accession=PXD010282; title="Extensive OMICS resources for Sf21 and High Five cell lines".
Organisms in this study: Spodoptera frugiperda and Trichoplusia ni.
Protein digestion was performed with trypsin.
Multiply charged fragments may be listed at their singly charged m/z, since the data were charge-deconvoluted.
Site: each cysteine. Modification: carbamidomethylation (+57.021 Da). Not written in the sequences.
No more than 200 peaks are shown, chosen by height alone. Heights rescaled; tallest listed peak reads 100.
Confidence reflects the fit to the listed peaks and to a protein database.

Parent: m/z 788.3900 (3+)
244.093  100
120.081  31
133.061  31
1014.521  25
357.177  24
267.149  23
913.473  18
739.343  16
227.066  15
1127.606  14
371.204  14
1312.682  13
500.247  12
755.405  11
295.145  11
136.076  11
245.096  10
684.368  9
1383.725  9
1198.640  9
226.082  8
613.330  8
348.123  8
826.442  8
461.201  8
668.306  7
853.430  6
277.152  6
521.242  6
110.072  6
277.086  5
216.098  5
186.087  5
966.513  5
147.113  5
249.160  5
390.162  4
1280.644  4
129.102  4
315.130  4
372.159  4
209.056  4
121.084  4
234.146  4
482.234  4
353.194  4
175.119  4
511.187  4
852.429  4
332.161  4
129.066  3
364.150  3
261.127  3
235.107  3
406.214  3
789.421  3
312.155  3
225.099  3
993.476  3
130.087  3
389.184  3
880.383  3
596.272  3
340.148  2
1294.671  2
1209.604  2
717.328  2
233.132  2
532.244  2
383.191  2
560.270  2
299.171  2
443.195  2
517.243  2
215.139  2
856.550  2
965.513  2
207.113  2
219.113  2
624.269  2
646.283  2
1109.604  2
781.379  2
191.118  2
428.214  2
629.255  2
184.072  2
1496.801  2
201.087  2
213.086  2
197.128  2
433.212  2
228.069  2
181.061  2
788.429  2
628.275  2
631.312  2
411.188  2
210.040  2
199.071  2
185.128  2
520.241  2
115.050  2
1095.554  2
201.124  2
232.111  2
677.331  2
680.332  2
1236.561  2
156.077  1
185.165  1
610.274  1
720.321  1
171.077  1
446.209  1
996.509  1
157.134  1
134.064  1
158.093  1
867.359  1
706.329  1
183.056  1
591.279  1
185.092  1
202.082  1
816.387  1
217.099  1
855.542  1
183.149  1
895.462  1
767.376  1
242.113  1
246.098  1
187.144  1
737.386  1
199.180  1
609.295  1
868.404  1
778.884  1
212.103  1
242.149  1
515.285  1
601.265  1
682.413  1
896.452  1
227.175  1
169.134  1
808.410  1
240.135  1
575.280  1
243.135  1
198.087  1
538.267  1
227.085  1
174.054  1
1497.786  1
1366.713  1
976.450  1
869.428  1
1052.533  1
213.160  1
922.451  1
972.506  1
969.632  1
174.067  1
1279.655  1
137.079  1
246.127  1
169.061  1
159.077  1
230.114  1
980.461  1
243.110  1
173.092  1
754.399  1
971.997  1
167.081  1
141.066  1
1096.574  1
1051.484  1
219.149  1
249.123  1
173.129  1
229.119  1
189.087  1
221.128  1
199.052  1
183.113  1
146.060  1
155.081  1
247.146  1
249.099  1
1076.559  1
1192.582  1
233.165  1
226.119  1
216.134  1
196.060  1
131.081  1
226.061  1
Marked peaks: y1+ (147.113) | y2+ (234.146) | y3+ (371.204) | y4+ (500.247) | y5+ (613.330) | y6+ (684.368) | y7+ (755.405) | y8+ (826.442) | y9+ (913.473) | y10+ (1014.521) | y11+ (1127.606) | y12+ (1198.640) | y13+ (1312.682) | y14+ (1383.725) | y15+ (1496.801) | b2+ (244.093) | b3+ (357.177) | b4+ (520.241) | b5+ (591.279) | b6+ (720.321) | b7+ (867.359) | b9+ (1051.484) | b11+ (1236.561) | y1-H2O+ (129.102) | y1-NH3+ (130.087) | y2-H2O+ (216.134) | y3-H2O+ (353.194) | y4-H2O+ (482.234) | y4-NH3++ (242.113) | y9-H2O+ (895.462) | y9-NH3+ (896.452) | y10-H2O+ (996.509) | y11-H2O+ (1109.604) | y13-H2O+ (1294.671) | b2-H2O+ (226.082) | b2-NH3+ (227.066) | b3-NH3+ (340.148) | a2+ (216.098) | internal SA-CO (131.081) | internal SA-H2O (141.066) | internal LA-CO (157.134) | internal AN-CO (158.093) | internal SA (159.077) | internal TS-H2O (171.077) | internal AE-CO (173.092) | internal LA (185.128) | internal AN (186.087) | internal LT-CO (187.144) | internal TS (189.087) | internal LT-H2O (197.128) | internal AE (201.087) | internal YA-CO (207.113) | internal SAA-H2O (212.103) | internal LT (215.139) | internal HS (225.099) | internal SAA (230.114) | internal M[Oxidation]L-CO (233.132) | internal YA (235.107) | internal QI (242.149) | internal IE (243.135) | internal IY-CO (249.160) | internal M[Oxidation]L (261.127) | internal EM[Oxidation] (277.086) | internal IY (277.152) | internal LAN (299.171) | internal AEM[Oxidation] (348.123) | internal YAE (364.150) | internal M[Oxidation]LAN (446.209) | internal YAEM[Oxidation] (511.187) | immonium H (110.072) | immonium Y (136.076) | immonium Y iso1 (137.079) | b2-H2O+ iso1 (227.085) | b2-NH3+ iso1 (228.069) | b2+ iso1 (245.096) | b2+ iso2 (246.098)
Proposed peptide: DQIYAEM[Oxidation]LANALTSAAAIEHSK, probability 0.99
Elemental formula: C101H163N27O36S | Explained intensity: 59%